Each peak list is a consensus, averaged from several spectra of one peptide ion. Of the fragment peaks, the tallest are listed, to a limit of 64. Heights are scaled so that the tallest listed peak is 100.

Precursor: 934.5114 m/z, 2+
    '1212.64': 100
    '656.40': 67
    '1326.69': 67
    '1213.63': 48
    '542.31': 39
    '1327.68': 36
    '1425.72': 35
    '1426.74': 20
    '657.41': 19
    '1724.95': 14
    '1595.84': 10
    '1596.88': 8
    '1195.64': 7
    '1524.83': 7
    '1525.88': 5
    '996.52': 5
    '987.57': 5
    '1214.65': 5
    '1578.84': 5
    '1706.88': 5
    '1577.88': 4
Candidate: [iTRAQ4plex]-QAVVNPENTFFSVK[iTRAQ4plex]
Probability correct: 99%
PTMs: an iTRAQ 4-plex tag on the N-terminus and an iTRAQ 4-plex tag on K14
Formula: C80[13C]6H134N20[15N]2O24
Intensity explained: 94%
Cleavages seen: 6 of 13
Stretches of unproven order: P6-N8, T9-K14
Fragment ions:
- y9, 1212.64
- b5, 656.40
- y10, 1326.69
- y9 isotope, 1213.63
- b4, 542.31
- y10 isotope, 1327.68
- y11, 1425.72
- y11 isotope, 1426.74
- b5 isotope, 657.41
- y13, 1595.84
- y13 isotope, 1596.88
- y9-NH3, 1195.64
- y12, 1524.83
- y12 isotope, 1525.88
- b8, 996.52
- y13-NH3, 1578.84

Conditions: Species of origin: Arabidopsis thaliana. Fragmentation was done with CID. Fragment masses are of low resolution, good to about 0.5 m/z.